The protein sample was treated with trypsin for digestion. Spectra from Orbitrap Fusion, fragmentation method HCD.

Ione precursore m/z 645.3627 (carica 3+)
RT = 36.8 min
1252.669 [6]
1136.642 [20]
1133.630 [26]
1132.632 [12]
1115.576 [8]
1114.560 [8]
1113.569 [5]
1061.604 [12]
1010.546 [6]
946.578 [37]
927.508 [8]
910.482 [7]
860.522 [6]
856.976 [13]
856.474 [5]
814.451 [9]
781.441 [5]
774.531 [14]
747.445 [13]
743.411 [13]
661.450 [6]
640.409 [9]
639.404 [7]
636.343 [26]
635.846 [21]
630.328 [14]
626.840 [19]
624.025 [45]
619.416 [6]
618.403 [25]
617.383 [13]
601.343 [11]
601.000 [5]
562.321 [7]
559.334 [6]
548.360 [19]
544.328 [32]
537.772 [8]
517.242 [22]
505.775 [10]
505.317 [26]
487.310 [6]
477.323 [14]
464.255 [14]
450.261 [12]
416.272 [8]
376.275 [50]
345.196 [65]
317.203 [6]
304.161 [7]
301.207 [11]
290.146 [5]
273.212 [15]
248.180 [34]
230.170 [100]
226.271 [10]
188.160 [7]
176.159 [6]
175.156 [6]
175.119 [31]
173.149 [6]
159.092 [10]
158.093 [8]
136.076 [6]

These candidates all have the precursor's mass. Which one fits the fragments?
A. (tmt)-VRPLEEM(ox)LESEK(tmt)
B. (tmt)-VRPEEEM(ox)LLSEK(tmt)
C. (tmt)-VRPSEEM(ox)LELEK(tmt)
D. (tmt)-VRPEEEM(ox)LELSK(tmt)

Option C: (tmt)-VRPSEEM(ox)LELEK(tmt). For the b and y ions, the match counts are 2 for A, 2 for B, 8 for C and 1 for D.

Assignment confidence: 0.99
Marked peaks:
whole tag 230.170
y1 376.275
b6++ 464.255
y2-H2O 487.310
y2 505.317
b7++ 537.772
y3 618.403
p-CH4SO+++ 624.025
y4 747.445
b5-NH3 781.441
y5 860.522
b6-NH3 910.482
b6 927.508
b7-CH4SO 1010.546
b9-CH4SO 1252.669